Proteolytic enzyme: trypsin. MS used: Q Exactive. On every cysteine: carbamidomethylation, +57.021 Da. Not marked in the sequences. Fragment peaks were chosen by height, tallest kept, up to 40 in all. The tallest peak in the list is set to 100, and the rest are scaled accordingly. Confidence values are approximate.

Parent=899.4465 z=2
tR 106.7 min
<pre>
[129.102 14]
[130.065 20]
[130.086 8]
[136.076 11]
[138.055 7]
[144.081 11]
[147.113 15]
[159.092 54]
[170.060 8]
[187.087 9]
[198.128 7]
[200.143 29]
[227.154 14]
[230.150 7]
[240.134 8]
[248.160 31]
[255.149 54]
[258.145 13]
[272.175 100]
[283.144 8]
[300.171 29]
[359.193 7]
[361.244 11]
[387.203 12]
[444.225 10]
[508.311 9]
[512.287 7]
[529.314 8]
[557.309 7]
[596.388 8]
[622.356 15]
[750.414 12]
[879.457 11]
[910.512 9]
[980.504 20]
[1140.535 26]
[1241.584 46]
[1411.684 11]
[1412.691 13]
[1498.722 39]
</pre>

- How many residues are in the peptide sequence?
  It has 15 residues.

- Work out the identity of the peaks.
  129.102 (y1-H2O) | 130.086 (y1-NH3) | 147.113 (y1) | 159.092 (imm. W) | 230.150 (y2-H2O) | 240.134 (int(LSG-H2O)) | 248.160 (y2) | 258.145 (int(LSG)) | 272.175 (a2) | 300.171 (b2) | 359.193 (int(SGLT)) | 361.244 (y3) | 387.203 (b3) | 444.225 (b4) | 508.311 (y4) | 529.314 (a5) | 557.309 (b5) | 622.356 (y5) | 750.414 (y6) | 879.457 (y7) | 980.504 (y8) | 1140.535 (y9) | 1241.584 (y10) | 1411.684 (y12) | 1412.691 (y12 M+1) | 1498.722 (y13)

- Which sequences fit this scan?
  WLSGLTCTEQNFITK 0.99

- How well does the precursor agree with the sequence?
  By calculation the m/z is 899.4456, which means an error of +1.0 ppm.

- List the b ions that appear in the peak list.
  b2, b3, b4 and b5.